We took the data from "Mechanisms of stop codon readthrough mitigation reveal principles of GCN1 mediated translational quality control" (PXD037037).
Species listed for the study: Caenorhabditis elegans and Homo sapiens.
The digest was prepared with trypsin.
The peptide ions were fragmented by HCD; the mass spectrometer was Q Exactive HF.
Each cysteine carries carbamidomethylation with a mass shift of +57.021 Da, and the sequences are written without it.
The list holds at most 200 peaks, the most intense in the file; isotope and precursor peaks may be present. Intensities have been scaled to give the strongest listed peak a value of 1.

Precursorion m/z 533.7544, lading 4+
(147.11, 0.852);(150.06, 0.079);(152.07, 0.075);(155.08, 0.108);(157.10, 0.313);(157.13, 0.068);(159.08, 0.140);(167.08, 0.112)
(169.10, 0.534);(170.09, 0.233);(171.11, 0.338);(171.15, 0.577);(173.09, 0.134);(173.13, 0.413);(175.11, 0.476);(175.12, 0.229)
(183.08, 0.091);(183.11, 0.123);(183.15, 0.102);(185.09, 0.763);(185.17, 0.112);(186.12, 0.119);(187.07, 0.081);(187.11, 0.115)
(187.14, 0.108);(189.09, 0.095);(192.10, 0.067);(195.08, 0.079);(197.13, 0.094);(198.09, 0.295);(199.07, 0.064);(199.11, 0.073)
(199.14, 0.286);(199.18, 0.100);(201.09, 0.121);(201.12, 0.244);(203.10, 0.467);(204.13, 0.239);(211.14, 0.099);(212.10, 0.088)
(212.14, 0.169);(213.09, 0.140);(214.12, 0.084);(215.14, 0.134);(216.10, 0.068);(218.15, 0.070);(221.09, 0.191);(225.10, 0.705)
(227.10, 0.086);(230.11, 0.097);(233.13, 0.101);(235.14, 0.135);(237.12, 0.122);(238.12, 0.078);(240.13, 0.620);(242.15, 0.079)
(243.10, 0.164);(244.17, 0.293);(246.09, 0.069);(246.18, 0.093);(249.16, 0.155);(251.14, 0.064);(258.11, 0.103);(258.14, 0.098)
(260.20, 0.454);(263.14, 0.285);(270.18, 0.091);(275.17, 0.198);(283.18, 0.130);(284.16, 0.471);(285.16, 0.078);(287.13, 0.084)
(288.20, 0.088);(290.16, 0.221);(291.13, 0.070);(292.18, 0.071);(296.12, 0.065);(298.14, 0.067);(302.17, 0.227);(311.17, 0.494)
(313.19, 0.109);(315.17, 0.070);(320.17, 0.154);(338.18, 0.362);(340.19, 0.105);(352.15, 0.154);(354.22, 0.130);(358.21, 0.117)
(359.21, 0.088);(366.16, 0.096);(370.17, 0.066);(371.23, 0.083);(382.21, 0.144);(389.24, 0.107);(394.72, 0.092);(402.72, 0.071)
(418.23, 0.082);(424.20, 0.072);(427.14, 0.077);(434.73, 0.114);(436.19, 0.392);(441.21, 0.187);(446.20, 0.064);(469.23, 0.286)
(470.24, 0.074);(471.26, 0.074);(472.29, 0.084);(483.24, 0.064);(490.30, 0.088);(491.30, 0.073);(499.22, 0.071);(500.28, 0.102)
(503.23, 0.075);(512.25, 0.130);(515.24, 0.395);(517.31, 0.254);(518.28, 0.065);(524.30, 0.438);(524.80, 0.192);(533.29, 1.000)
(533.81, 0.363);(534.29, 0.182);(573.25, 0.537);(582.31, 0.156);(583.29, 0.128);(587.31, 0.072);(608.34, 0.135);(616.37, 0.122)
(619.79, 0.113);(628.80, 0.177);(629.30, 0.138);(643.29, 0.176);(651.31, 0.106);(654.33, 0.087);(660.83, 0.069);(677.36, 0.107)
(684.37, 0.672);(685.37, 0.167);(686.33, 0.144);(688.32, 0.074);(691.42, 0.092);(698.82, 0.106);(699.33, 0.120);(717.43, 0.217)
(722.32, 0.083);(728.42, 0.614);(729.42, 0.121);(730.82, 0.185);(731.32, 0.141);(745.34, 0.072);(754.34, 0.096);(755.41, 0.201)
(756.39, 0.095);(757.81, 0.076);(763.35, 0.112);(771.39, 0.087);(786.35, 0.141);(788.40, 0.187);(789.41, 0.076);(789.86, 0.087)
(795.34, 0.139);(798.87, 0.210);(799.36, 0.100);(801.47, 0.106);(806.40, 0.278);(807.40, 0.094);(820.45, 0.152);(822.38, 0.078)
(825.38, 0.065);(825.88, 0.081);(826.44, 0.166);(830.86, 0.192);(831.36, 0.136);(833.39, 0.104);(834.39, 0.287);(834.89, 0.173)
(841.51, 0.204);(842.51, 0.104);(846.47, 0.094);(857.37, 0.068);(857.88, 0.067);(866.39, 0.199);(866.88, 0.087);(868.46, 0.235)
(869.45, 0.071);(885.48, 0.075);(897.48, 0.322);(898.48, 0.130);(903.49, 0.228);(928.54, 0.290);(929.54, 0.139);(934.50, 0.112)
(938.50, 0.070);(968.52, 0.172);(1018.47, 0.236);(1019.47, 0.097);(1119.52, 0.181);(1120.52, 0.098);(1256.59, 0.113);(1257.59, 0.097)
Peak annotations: nothing assigned
Call: not identified
Precursor neutral mass: 2130.988 Da